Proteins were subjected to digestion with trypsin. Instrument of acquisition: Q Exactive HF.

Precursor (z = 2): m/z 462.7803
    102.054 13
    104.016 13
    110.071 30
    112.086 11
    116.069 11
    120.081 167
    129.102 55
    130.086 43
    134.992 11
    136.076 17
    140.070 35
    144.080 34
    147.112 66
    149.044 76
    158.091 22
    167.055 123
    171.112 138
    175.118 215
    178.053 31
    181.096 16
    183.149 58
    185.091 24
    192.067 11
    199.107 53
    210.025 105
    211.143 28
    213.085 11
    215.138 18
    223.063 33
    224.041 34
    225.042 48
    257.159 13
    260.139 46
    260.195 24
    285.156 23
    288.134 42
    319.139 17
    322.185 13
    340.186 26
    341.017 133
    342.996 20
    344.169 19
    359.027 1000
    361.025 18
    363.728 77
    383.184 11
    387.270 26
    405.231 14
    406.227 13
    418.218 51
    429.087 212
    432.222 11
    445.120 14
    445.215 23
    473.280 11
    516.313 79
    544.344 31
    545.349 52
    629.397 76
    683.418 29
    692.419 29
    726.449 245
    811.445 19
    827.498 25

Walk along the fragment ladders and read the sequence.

The precursor's neutral mass is 923.546 Da, given m/z 462.7803 and charge 2+.

y series, read from the C-terminus, beginning at water plus a proton (19.018):
y1 175.118: +156.100 = R
y3 387.270: +212.152 = a gap that may be L/I + V (this step gives no order)
y4 516.313: +129.043 = E
y5 629.397: +113.084 = L/I
y6 726.449: +97.052 = P
y7 827.498: +101.049 = T
Mass difference, last y ion to MH+: 97.06 = P

From these steps alone: PTPLE[gap 212.152]R. Mass does not tell L from I, so L stands for either.

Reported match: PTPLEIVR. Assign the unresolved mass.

- IV: calculated 212.152, observed 212.152
The whole peptide comes to 923.544 Da, against 923.546 measured.

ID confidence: confident
Peak assignments:
ion	m/z
y1	175.118
y3	387.270
y4	516.313
y5	629.397
y6	726.449
y6²⁺	363.728
y7	827.498
b2	199.107
y1-NH3	158.091
y2-NH3	257.159
b2-H2O	181.096
a2	171.112
int(PLE)	340.186
E immonium	102.054
R-NH3 immonium	112.086